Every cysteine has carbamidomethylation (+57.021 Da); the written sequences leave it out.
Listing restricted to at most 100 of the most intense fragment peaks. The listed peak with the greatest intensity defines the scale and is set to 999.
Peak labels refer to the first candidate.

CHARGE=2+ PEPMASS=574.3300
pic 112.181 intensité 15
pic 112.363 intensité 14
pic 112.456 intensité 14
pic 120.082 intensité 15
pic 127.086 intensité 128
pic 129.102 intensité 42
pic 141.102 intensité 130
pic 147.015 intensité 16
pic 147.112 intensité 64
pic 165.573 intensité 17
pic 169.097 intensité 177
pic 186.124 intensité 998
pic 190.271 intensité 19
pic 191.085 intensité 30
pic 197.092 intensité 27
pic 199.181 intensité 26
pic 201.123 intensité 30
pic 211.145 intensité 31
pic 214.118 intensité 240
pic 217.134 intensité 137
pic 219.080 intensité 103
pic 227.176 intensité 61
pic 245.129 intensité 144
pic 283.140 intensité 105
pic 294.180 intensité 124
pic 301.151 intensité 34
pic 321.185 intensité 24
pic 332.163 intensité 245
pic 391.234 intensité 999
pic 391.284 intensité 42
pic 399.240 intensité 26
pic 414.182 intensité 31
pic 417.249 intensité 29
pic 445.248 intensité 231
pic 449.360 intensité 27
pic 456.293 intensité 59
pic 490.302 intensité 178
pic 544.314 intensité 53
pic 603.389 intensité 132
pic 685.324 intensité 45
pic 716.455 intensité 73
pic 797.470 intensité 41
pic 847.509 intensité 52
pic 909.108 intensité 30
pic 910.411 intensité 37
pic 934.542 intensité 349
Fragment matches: y3 at 391.23, a2 at 186.12, y8 at 934.54, int. SMI at 332.16, b2 at 214.12, int. SMIL at 445.25, y4 at 490.30, int. MI at 245.13, y5 at 603.39, y2 at 294.18, b3-H2O at 283.14, int. SM at 219.08, y1 at 147.11, int. IL at 227.18, y7 at 847.51, y1-H2O at 129.10, b3 at 301.15, b4-H2O at 414.18, int. SM-CO at 191.09, b2-NH3 at 197.09, int. IL-CO at 199.18, imm. F at 120.08
Matches:
1. NVSMILVPFK (99%)
Modified residues: none
Formula: C54H90N12O13S
Share of listed intensity explained: 78%
Bond coverage: 7 of 9
From protein: CMP-N-acetylneuraminate-beta-galactosamide-alpha-2,3-sialyltransferase 1 (ST3GAL1, Q11201)
Residues: 201-210
Organism: Homo sapiens
Measured neutral mass: 1146.645 Da
Stretches of unproven order: N1-V2, M4-I5

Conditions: Organism of origin: Homo sapiens. Ion dissociation was performed by HCD.